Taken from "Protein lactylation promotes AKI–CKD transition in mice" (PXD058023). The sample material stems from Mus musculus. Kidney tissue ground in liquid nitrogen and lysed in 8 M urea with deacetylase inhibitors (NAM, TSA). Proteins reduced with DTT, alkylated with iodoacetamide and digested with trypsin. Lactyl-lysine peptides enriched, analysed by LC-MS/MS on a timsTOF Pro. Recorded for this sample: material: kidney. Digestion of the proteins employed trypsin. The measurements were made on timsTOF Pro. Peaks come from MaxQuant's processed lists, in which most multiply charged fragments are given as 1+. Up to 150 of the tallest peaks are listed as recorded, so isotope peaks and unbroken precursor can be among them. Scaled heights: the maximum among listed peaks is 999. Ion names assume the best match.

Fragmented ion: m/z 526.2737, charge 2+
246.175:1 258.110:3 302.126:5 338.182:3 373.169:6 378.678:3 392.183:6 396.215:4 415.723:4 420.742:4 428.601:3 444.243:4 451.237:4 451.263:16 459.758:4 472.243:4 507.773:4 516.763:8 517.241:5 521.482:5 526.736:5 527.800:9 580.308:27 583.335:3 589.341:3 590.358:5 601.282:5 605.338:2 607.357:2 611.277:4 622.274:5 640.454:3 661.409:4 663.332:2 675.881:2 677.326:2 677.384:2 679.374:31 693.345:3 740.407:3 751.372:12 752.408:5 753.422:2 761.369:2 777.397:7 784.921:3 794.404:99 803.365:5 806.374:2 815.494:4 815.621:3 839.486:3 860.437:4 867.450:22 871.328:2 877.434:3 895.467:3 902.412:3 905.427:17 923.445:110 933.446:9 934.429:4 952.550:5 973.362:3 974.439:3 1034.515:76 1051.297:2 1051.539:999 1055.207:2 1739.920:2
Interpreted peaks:
- 338.182: y(2)
- 451.263: y(3)
- 580.308: y(4)
- 679.374: y(5)
- 794.404: y(6)
- 923.445: y(7)
- 373.169: b(3)
- 472.243: b(4)
- 601.282: b(5)
- 877.434: b(7)
- 905.427: y(7)-H2O
- 444.243: a(4)
- 1051.539: precursor
Potential peptides:
1) KEDVELYR, 0.99
Mods: none
Elemental formula: C46H74N12O16
Error: -1.6 ppm
Matched intensity: 81%
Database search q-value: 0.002
Source protein: Apolipoprotein A-I (Apoa1, Q00623)
Residues: 132-139
Species: Mus musculus
Measured neutral mass: 1050.533 Da
Termini: one end was not made by the enzyme
Stretches of unproven order: none